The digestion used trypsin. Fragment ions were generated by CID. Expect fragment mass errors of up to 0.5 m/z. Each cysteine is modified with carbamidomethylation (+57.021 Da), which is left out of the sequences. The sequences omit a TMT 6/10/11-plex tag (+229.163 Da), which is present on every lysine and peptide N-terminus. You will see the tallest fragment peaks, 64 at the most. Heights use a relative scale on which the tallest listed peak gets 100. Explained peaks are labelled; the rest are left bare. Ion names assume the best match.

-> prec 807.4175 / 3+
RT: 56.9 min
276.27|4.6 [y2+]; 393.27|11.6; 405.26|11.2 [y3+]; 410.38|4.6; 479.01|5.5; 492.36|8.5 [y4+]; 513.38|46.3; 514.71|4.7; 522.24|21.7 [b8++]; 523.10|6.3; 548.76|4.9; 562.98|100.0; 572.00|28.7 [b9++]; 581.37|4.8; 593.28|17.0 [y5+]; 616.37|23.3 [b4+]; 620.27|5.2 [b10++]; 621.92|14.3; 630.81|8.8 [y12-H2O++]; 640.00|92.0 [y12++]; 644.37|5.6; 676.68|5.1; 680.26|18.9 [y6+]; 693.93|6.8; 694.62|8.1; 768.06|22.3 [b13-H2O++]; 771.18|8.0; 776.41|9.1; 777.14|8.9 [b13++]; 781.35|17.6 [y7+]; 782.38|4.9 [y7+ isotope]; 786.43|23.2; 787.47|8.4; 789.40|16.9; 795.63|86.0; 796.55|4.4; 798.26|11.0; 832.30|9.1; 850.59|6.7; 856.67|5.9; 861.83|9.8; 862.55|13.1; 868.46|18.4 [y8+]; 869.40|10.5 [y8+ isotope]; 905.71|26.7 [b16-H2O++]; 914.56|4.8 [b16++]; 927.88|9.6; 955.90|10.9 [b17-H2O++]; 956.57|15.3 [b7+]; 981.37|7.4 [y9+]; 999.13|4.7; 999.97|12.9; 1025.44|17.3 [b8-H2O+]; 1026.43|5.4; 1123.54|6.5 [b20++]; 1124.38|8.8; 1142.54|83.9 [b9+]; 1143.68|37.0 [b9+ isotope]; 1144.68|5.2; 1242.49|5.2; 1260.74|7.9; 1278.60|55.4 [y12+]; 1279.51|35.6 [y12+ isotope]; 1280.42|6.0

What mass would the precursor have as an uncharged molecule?
Applying (m/z − 1.00728) × 3 yields 2419.231 Da.

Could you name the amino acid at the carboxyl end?
Arginine, written R.

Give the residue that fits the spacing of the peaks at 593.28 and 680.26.
The peaks are 86.98 apart, matching serine (S) with residue mass 87.03.

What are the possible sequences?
{"LASDPQDSVPISLSTSTSETR": 0.99}

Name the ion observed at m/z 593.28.
The signal at m/z 593.28 corresponds to y5+, namely the last 5 residues (TSETR), charge 1+.

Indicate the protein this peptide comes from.
Mitotic-spindle organizing protein 2 (Mzt2, Q9CQ25, Mus musculus), residues 87 to 107.